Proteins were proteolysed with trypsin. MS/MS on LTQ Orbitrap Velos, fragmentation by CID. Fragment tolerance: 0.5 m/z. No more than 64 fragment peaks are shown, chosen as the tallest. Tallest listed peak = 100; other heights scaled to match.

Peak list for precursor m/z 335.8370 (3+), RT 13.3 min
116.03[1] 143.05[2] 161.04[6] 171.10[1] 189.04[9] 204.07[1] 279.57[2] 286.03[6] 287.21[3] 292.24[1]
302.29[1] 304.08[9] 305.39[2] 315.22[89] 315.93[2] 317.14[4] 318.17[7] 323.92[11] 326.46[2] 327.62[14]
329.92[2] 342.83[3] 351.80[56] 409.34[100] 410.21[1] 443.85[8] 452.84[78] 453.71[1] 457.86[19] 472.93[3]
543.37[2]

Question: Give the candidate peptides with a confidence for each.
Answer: TSDERLER 99%

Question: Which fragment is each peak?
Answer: 409.34 y6^2, 452.84 y7^2, 189.04 b2, 443.85 y7-18^2, 161.04 a2, 304.08 y2 or b3, 351.80 y5^2 or b6^2

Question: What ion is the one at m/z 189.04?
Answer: The ion observed at m/z 189.04 is b2. It represents the first 2 residues (TS), charge 1+.

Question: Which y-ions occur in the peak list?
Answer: y6 and y7.

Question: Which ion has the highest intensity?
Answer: At m/z 409.34 the ion is y6^2, which denotes the last 6 residues (DERLER), charge 2+.